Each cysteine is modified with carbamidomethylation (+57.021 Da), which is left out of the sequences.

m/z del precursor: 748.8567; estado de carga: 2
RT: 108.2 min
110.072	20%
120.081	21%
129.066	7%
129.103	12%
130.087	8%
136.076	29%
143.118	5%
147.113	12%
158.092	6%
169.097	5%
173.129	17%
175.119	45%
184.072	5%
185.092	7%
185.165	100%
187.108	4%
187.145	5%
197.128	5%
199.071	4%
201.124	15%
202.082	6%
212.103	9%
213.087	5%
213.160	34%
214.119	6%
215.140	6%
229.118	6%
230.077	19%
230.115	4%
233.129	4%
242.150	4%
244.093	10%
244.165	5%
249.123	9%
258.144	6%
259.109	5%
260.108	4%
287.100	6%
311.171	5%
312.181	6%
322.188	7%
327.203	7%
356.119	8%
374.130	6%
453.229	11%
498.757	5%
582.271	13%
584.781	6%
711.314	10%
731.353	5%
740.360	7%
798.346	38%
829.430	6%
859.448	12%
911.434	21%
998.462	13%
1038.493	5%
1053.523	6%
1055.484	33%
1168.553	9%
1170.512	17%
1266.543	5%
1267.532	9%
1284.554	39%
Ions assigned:
- y1 +R, 175.119
- y2 +F, 322.188
- y3 +M, 453.229
- y4 +E, 582.271
- y5 +E, 711.314
- y6 +S, 798.346
- y7 +L, 911.434
- y8 +S, 998.462
- y9 +G, 1055.484
- y10 +D, 1170.512
- y11 +N, 1284.554
- b2 +LV, 213.160
- b3 +N, 327.203
- y1-NH3, 158.092
- y11-H2O, 1266.543
- y11-NH3, 1267.532
- a2, 185.165
- internal SL-CO, 173.129
- internal SL, 201.124
- internal ND-CO, 202.082
- internal VN, 214.119
- internal ND, 230.077
- internal GSL, 258.144
- internal NDG, 287.100
- internal NDGS, 374.130
- Imm-F, 120.081
Possible identities:
- LVNDGSLSEEMFR [0.99]
Elemental formula: C63H101N17O23S | Calculated mass: 1495.6977 Da | Error: +0.8 ppm | Share of listed intensity explained: 65% | Backbone bonds with an ion: 11 of 12 | From protein: Myosin-4 (unc-54, P02566) | Protein positions: 754-766 | Taxon: Caenorhabditis elegans | Neutral mass: 1495.699 Da | Residues whose order the peaks leave open: L1-V2

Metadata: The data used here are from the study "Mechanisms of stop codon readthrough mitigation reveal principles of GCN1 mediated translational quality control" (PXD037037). Organisms in this study: Caenorhabditis elegans and Homo sapiens. Proteolysis was carried out with trypsin. These are HCD spectra acquired on Q Exactive HF.